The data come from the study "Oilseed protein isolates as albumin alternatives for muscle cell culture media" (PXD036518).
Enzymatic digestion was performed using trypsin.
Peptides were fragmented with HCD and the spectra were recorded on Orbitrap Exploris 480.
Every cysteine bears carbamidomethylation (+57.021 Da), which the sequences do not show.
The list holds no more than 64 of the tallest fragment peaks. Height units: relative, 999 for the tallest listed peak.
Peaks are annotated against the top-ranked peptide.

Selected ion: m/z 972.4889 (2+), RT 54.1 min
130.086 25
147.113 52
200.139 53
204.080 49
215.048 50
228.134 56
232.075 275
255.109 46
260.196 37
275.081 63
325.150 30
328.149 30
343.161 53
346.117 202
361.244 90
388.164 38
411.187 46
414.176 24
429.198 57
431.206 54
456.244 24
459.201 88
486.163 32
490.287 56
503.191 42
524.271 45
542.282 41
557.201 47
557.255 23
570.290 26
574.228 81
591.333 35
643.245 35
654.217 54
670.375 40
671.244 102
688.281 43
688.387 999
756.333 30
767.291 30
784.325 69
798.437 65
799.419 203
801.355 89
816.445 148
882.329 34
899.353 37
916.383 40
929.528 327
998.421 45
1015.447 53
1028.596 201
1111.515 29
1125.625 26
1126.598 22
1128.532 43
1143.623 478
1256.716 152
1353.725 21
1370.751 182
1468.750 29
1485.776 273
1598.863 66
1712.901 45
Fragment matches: 147.113 [y1] | 260.196 [y2] | 361.244 [y3] | 490.287 [y4] | 591.333 [y5] | 688.387 [y6] | 816.445 [y7] | 929.528 [y8] | 1028.596 [y9] | 1143.623 [y10] | 1256.716 [y11] | 1370.751 [y12] | 1485.776 [y13] | 1598.863 [y14] | 1712.901 [y15] | 232.075 [b2] | 346.117 [b3] | 459.201 [b4] | 574.228 [b5] | 801.355 [b7] | 916.383 [b8] | 1015.447 [b9] | 1128.532 [b10] | 130.086 [y1-NH3] | 670.375 [y6-H2O] | 798.437 [y7-H2O] | 799.419 [y7-NH3] | 1126.598 [y10-NH3] | 1353.725 [y12-NH3] | 1468.750 [y13-NH3] | 557.201 [b5-NH3] | 671.244 [b6-NH3] | 784.325 [b7-NH3] | 899.353 [b8-NH3] | 998.421 [b9-NH3] | 1111.515 [b10-NH3] | 204.080 [a2] | 431.206 [a4] | 200.139 [int NL-CO] | 228.134 [int NL] | 275.081 [int CN] | 328.149 [int PTE] | 343.161 [int NLD] | 388.164 [int CNL] | 429.198 [int PTET] | 456.244 [int LDNL] | 503.191 [int CNLD] | 542.282 [int PTETI]
Proposed peptide: ACNLDNLDVLQPTETIK (prob. 0.99)
Mods: only the fixed ones; Calculated monoisotopic mass: 1942.9670 Da; Share of listed intensity explained: 90%; Backbone bonds with an ion: 15 of 16; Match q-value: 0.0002; Precursor neutral mass: 1942.963 Da; Peptide ends: one end was not made by the enzyme; Order taken from the database: A1-C2